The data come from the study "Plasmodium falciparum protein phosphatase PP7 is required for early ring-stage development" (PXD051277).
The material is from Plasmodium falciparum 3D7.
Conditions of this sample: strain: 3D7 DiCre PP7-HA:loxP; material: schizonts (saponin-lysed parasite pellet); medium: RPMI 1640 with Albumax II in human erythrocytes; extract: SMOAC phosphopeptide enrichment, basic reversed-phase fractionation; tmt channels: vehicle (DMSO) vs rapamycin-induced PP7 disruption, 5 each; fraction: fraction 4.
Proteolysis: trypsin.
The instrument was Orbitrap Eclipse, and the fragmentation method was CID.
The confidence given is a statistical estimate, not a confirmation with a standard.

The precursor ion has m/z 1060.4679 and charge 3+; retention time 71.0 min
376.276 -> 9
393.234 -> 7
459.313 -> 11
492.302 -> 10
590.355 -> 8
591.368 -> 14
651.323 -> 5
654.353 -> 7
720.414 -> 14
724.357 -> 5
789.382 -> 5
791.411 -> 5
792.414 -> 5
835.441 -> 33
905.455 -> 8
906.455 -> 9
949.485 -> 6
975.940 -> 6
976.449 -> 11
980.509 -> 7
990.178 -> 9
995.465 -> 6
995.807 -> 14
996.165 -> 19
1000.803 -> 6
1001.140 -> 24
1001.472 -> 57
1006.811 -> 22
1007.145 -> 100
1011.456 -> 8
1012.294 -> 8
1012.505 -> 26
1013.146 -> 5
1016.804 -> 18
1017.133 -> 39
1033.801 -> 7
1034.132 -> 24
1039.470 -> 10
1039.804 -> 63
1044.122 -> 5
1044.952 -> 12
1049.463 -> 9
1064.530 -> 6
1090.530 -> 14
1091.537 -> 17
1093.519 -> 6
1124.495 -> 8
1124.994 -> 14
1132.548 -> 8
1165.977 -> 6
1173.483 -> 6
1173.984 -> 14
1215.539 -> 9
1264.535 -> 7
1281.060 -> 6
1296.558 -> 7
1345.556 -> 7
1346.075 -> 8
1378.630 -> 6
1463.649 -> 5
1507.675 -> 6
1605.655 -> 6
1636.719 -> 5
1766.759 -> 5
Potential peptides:
  [TMT6plex]-YVVEDNNS[Phospho]NMEEEQVNANHMM[Oxidation]K[TMT6plex] (55%)
  [TMT6plex]-YVVEDNNS[Phospho]NMEEEQVNANHM[Oxidation]MK[TMT6plex] (45%)
Marked peaks, assuming the first: y1 at 376.28, y3 at 654.35, y4 at 791.41, y5 at 905.46, y7 at 1090.53, b1 at 393.23, b2 at 492.30, b3 at 591.37, b4 at 720.41, b5 at 835.44, b6 at 949.49, y2-CH4SO at 459.31, y3-CH4SO at 590.36, b8-H3PO4 at 1132.55, y4 13C at 792.41, y5 13C at 906.46, y7 13C at 1091.54